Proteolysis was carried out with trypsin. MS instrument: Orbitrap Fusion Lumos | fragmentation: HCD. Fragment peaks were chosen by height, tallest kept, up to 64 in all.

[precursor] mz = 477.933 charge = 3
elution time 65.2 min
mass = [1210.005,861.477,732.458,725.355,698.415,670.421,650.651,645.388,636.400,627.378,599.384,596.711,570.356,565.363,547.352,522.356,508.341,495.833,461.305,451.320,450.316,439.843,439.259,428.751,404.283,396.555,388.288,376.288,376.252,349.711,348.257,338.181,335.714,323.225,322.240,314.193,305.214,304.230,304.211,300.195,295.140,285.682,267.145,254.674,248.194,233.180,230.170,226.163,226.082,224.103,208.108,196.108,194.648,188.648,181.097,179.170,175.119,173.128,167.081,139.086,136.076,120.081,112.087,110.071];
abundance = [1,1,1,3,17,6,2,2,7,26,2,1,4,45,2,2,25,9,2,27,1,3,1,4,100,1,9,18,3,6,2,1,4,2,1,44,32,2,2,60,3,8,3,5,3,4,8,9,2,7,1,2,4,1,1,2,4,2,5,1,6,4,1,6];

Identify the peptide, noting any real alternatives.
1) (tmtpro)-VPS(ph)GAAGGK(tmtpro), secure, 99%

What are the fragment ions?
[(451.320, "y1"), (226.163, "y1²⁺"), (508.341, "y2"), (254.674, "y2²⁺"), (565.363, "y3"), (636.400, "y4"), (404.283, "b1"), (725.355, "b4"), (547.352, "y3-H2O"), (570.356, "b3-H3PO4"), (627.378, "b4-H3PO4"), (698.415, "b5-H3PO4"), (376.288, "a1"), (305.214, "tag ion")]